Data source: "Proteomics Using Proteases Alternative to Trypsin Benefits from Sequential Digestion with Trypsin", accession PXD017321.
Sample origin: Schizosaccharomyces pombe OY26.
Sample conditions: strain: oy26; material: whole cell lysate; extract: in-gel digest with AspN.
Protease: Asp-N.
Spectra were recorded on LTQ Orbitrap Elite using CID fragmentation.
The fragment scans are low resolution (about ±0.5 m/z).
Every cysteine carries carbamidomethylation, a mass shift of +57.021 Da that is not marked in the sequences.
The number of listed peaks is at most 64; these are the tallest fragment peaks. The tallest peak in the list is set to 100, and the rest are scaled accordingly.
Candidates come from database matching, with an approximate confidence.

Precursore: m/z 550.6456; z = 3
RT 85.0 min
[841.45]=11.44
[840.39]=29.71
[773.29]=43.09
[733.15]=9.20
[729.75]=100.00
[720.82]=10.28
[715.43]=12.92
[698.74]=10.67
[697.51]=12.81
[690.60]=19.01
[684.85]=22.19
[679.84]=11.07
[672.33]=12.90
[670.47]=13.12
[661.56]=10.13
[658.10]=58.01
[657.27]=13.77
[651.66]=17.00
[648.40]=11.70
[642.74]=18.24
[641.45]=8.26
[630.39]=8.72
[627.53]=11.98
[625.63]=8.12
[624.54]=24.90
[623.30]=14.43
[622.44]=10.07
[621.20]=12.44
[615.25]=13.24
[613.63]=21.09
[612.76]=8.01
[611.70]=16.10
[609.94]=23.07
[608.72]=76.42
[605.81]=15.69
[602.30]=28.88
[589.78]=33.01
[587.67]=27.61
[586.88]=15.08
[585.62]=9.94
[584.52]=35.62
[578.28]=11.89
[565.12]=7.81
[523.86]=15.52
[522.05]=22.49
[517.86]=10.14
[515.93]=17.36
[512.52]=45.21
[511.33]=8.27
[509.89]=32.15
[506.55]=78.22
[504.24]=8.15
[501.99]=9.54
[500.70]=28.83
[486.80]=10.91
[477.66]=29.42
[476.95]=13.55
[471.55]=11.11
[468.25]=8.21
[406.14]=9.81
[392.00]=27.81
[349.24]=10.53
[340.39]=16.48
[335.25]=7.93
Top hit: DAIRKLLSEKFGVSS
ID confidence: 99%
Mods: none | Theoretical neutral mass: 1648.9148 Da | Protein match: Pyruvate carboxylase (pyr1, Q9UUE1) | Location: 993-1007 | Species: Schizosaccharomyces pombe | Observed mass: 1648.915 Da | Order not fixed by the main ion series: A2-K5, S8-E9, K10-F11, G12-V13
Assigned peaks:
349.24: y4
624.54: y6
840.39: y8
477.66: y9(2+)
512.52: y14(3+)
584.52: b5
697.51: b6
406.14: b7(2+)
651.66: b11(2+)
729.75: b13(2+)
773.29: b14(2+)
585.62: b5 M+1
625.63: y6 M+1
841.45: y8 M+1